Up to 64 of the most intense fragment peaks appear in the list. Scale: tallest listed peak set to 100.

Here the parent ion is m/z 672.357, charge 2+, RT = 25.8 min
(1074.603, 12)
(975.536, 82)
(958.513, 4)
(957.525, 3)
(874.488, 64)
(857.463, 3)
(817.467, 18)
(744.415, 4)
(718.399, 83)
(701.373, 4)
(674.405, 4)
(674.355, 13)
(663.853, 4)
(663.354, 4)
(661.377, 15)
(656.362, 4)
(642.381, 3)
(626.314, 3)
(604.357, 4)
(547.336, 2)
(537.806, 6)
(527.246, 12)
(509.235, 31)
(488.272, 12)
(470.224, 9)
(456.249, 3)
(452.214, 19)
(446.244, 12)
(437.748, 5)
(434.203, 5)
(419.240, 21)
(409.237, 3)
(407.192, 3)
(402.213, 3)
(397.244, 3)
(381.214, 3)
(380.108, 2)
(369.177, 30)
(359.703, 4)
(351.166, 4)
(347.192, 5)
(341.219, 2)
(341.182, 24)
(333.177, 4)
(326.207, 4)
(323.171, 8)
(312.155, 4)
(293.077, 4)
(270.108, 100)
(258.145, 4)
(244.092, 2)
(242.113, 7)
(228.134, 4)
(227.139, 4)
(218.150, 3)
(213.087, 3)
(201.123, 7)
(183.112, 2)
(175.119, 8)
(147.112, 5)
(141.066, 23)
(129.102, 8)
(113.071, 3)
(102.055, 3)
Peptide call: (+26.02)-GGEVTGVGGGKPFR, probability 0.90
Modified residues: an acetaldehyde adduct on the N-terminus
Theoretical neutral mass: 1342.6993 Da
Cleavages seen: 11 of 13
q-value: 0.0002
Measured neutral mass: 1342.699 Da
Marked peaks: y1+ = 175.119, y3+ = 419.240, y4+ = 547.336, y5+ = 604.357, y6+ = 661.377, y7+ = 718.399, y7++ = 359.703, y8+ = 817.467, y8++ = 409.237, y9+ = 874.488, y9++ = 437.748, y10+ = 975.536, y10++ = 488.272, y11+ = 1074.603, y11++ = 537.806, b2+ = 141.066, b3+ = 270.108, b4+ = 369.177, b5+ = 470.224, b6+ = 527.246, b7+ = 626.314, y3-NH3+ = 402.213, y7-NH3+ = 701.373, y9-NH3+ = 857.463, y10-H2O+ = 957.525, y10-NH3+ = 958.513, b4-H2O+ = 351.166, b5-H2O+ = 452.214, b6-H2O+ = 509.235, a2+ = 113.071, a3+ = 242.113, a4+ = 341.182, precursor-H2O++ = 663.354, int VT-H2O = 183.112, int VT = 201.123, int VTG = 258.145, immonium E = 102.055, precursor-H2O++ 13C = 663.853

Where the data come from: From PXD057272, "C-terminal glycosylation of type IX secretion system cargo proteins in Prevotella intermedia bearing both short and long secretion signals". Taxon: Prevotella intermedia ATCC 25611 = DSM 20706. Enzyme: trypsin. The experiment used Orbitrap Fusion Lumos as its mass spectrometer.